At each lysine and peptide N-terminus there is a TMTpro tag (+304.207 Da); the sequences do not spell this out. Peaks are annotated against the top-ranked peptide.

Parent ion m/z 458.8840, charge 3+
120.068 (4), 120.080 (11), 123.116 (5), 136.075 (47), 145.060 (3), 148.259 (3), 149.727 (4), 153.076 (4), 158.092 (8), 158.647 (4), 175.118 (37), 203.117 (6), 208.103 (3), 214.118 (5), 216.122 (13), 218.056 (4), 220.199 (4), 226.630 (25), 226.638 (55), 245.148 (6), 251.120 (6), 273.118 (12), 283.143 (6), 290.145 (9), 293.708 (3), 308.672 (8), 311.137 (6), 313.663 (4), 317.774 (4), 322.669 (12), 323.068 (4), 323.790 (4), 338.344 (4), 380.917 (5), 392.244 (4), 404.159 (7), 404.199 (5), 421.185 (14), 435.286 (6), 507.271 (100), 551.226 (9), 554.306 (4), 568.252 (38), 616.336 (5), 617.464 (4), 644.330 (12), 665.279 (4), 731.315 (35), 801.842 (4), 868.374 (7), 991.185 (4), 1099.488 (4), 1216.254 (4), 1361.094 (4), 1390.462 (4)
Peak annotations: 175.118 (y1+ +R); 290.145 (y2+ +D); 421.185 (y3+ +M); 568.252 (y4+ +F); 731.315 (y5+ +Y); 868.374 (y6+ +H); 392.244 (b1+ +S); 507.271 (b2+ +D); 644.330 (b3+ +H); 322.669 (b3++); 404.199 (b4++ +Y); 158.092 (y1-NH3+); 273.118 (y2-NH3+); 404.159 (y3-NH3+); 551.226 (y4-NH3+); 313.663 (b3-H2O++); 616.336 (a3+); 283.143 (internal-YF-CO); 311.137 (internal-YF); 120.080 (immonium F); 136.075 (immonium Y)
Best hit: SDHYFMDR
Estimated probability: 99%
Chemical formula: C54[13C]7H88N14[15N]2O18S; Monoisotopic mass: 1373.6359 Da; Matched intensity: 63%; Bonds covered: 7 of 7; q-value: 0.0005; Protein: Leucine-rich PPR motif-containing protein, mitochondrial (Lrpprc, Q6PB66); Measured neutral mass: 1373.630 Da; Order not shown by the fragments: none

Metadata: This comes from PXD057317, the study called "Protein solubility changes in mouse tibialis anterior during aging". The sample analysed here came from Mus musculus. Sample details: material: tibialis anterior muscle; fraction: 54. Digestion: trypsin. Instrument: Orbitrap Exploris 480; fragmentation: HCD.